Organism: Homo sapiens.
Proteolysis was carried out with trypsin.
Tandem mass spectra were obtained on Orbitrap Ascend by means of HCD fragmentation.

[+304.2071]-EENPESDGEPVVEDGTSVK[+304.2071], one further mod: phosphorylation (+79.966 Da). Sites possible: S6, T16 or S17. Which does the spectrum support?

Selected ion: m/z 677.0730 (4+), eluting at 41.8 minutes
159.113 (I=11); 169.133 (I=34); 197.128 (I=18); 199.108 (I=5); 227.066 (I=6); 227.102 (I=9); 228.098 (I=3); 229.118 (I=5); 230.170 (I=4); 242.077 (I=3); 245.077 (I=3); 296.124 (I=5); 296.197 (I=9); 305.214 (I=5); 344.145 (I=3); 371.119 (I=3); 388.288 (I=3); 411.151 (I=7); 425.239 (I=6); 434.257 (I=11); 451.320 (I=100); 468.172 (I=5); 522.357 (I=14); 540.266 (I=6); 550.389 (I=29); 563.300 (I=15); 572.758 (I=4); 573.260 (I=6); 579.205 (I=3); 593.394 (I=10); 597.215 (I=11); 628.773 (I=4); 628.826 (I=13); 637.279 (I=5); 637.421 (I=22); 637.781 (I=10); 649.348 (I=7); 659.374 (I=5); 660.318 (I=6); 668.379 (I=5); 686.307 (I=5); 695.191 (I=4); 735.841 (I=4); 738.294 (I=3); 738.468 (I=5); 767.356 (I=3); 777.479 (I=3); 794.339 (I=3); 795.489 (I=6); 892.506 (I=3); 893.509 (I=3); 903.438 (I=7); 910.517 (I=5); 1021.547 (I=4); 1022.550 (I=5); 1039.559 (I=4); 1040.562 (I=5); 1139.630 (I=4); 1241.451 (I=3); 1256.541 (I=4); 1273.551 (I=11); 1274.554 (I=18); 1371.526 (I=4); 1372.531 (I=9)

[+304.2071]-EENPES[+79.9663]DGEPVVEDGTSVK[+304.2071], modified at S6. The assignment to S6 agrees with y4 at 738.468, y5 at 795.489 and y6 at 910.517, while the assignment to T16 does not. Evidence: y3 at 637.421, y5 at 795.489 and y6 at 910.517. Fits S6. Does not fit S17.

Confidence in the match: 0.99
Labelled peaks: 169.13 = internal PV-CO, 197.13 = internal PV, 199.11 = internal PE-CO, 227.07 = internal ED-H2O, 227.10 = internal PE, 229.12 = internal VE, 245.08 = internal ED, 296.20 = internal PVV, 305.21 = cleaved tag, 344.15 = internal VED, 425.24 = internal EPVV, 434.26 = b1, 451.32 = y1, 540.27 = internal PVVED, 550.39 = y2, 563.30 = b2, 637.42 = y3, 649.35 = a3, 660.32 = b3-NH3, 695.19 = internal PES[+79.9663]DGE, 738.47 = y4, 777.48 = y5-H2O, 795.49 = y5, 892.51 = y6-H2O, 893.51 = y6-H2O M+1, 903.44 = b5, 910.52 = y6, 1021.55 = y7-H2O, 1022.55 = y7-H2O M+1, 1039.56 = y7, 1040.56 = y7 M+1, 1273.55 = b9-H3PO4, 1371.53 = b9